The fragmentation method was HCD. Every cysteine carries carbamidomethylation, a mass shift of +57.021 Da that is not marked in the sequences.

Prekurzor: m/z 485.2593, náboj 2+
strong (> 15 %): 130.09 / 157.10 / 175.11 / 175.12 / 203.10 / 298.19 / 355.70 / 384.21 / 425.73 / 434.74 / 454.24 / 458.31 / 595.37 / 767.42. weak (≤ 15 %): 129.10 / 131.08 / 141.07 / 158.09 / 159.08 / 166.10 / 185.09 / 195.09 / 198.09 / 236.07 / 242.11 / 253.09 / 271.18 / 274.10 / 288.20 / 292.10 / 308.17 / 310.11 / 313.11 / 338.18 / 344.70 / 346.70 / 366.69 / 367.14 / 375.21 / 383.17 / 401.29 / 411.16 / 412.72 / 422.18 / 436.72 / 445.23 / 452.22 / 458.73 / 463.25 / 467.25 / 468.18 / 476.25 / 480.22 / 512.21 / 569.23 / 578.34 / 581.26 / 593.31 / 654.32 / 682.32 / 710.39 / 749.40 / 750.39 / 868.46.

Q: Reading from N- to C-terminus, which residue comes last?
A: That is arginine (R).

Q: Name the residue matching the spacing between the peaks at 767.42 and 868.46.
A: The separation is 101.04, consistent with threonine (T) at residue mass 101.05.

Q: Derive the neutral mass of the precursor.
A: 968.504 Da, which is the difference m/z − 1.00728 multiplied by 2.

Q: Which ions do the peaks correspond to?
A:
mz,ion
595.37,y(5)
458.31,y(4)
767.42,y(7)
434.74,y(8) 2+
298.19,y(5) 2+
384.21,y(7) 2+
175.11,a(2)
175.12,y(1)
203.10,b(2)
425.73,y(8)-H2O 2+
355.70,y(6) 2+
476.25,precursor-H2O 2+
401.29,y(3)
375.21,y(7)-H2O 2+
288.20,y(2)
710.39,y(6)
868.46,y(8)
185.09,b(2)-H2O
242.11,b(3)-H2O
271.18,y(2)-NH3
159.08,int. TG
310.11,int. GDH
274.10,int. TGD
367.14,int. GDHG
749.40,y(7)-H2O
411.16,int. TGDH
158.09,y(1)-NH3
750.39,y(7)-NH3
682.32,b(7)
253.09,int. DH
578.34,y(5)-NH3
569.23,b(6)
131.08,int. TG-CO
346.70,y(6)-H2O 2+
308.17,int. HGI
195.09,int. HG
512.21,b(5)
141.07,int. TG-H2O
654.32,a(7)

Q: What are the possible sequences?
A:
  TTGDHGIIR (confidence 0.99)

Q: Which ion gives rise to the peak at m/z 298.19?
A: The ion y(5) 2+ accounts for m/z 298.19: the last 5 residues (HGIIR), charge 2+.

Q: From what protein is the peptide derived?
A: Coatomer subunit alpha (COPA, P53621), residues 554 to 562.